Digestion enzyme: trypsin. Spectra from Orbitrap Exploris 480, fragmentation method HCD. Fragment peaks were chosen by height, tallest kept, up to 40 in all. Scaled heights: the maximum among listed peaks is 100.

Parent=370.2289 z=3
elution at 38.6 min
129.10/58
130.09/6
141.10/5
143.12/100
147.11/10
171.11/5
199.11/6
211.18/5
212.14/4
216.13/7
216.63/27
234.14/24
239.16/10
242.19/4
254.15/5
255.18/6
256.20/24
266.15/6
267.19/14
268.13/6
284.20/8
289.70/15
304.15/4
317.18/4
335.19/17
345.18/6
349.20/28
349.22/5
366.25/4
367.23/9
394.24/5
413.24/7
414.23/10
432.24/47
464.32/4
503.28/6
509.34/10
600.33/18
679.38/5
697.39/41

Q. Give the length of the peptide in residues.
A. The peptide is 10 residues long.

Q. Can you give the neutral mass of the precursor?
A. 1107.665 Da, the result of (m/z minus 1.00728) times 3.

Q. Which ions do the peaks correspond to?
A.
mz,ion
147.11,y(1)
234.14,y(2)
335.19,y(3)
432.24,y(4)
216.63,y(4)(2+)
503.28,y(5)
600.33,y(6)
697.39,y(7)
349.20,y(7)(2+)
413.24,y(8)(2+)
171.11,b(1)
284.20,b(2)
509.34,b(4)
255.18,b(4)(2+)
129.10,y(1)-H2O
130.09,y(1)-NH3
216.13,y(2)-H2O
317.18,y(3)-H2O
414.23,y(4)-H2O
679.38,y(7)-H2O
143.12,a(1)
256.20,a(2)
199.11,int(PT)
242.19,int(IK)
266.15,int(PPA)
394.24,int(KPPA)

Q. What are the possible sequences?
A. (+57.02)-LIKPPAPTSK (probable)

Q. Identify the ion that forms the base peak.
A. The ion a(1) accounts for m/z 143.12: the first residue (L), charge 1+, minus CO.